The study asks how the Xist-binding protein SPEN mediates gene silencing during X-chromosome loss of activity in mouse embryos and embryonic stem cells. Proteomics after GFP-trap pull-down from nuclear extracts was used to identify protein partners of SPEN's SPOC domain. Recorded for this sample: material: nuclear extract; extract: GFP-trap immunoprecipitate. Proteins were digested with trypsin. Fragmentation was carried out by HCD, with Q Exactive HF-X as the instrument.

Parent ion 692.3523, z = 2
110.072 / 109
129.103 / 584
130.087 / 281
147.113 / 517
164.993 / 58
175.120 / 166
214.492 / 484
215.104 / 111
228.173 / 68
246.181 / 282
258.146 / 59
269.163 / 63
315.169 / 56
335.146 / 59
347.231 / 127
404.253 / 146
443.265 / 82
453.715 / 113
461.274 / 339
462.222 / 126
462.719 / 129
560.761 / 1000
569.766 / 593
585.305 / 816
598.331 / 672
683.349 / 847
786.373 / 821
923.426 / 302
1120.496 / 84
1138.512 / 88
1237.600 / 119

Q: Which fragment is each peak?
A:
imm. H: 110.072
y1-H2O: 129.103
y1-NH3: 130.087
y1: 147.113
b2: 215.104
y2-H2O: 228.173
y2: 246.181
internal GTV: 258.146
internal GGTV: 315.169
y3: 347.231
y4: 404.253
y5-H2O: 443.265
b8-NH3(2+): 453.715
y5: 461.274
b8(2+): 462.222
b8(2+) 13C: 462.719
b11-H2O(2+): 560.761
b11(2+): 569.766
y11(2+): 585.305
y6: 598.331
parent-H2O(2+): 683.349
b7: 786.373
b8: 923.426
b11-H2O: 1120.496
b11: 1138.512
b12: 1237.600

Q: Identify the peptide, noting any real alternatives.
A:
- VDSVRNDHGGTVK [99%]

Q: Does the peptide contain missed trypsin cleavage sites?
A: The peptide has 1, after R5.